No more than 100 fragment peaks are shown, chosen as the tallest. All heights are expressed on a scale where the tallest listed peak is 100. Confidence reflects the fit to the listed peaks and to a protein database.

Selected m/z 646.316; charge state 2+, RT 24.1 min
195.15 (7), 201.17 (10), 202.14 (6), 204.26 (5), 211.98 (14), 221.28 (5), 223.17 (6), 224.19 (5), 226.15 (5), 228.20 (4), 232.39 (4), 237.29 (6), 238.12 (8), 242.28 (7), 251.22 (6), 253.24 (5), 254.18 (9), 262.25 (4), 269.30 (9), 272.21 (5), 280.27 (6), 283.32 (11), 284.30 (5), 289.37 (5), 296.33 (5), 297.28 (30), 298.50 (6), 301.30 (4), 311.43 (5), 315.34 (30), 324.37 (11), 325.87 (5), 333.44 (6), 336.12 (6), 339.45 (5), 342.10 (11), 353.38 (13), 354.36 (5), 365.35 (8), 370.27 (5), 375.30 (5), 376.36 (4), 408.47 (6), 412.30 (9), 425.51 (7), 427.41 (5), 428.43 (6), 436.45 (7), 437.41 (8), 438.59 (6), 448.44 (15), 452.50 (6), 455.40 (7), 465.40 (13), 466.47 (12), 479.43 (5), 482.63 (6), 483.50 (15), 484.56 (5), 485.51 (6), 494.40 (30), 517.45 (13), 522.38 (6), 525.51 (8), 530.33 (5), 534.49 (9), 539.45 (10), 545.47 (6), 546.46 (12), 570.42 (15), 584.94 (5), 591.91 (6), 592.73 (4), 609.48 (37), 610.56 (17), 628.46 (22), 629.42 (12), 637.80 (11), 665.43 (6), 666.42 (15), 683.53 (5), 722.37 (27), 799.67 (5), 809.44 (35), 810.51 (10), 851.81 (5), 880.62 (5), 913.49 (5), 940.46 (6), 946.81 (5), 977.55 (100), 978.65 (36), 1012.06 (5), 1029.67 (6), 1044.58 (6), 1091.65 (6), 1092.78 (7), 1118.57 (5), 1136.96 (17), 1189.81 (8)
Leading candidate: ISNPASLDEM(ox)AK
Est. probability: 0.99
Intensity explained: 48%
Cleavages seen: 8 of 11
Protein match: Saccharopine dehydrogenase-like oxidoreductase (Sccpdh, Q8R127)
Taxon: Mus musculus
Neutral mass: 1290.617 Da
Order not shown by the fragments: I1-S2, M10-K12
Matched peaks: b2 at 201.17; b3-H2O at 297.28; b3 at 315.34; y3 at 365.35; b4 at 412.30; a5 at 455.40; b5-H2O at 465.40; b5 at 483.50; b5 isotope at 484.56; y4 at 494.40; y10++ at 546.46; b6 at 570.42; y5 at 609.48; y5 isotope at 610.56; b7-H2O at 665.43; b7-NH3 at 666.42; b7 at 683.53; y6 at 722.37; y7 at 809.44; y7 isotope at 810.51; y8 at 880.62; y9 at 977.55; y9 isotope at 978.65; y10 at 1091.65

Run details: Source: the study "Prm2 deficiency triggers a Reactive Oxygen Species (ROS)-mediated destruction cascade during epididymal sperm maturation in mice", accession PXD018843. organism=Mus musculus. Cleavage enzyme: trypsin. These are CID spectra acquired on LTQ Orbitrap Elite. MS2 resolution: low (0.5 m/z tolerance).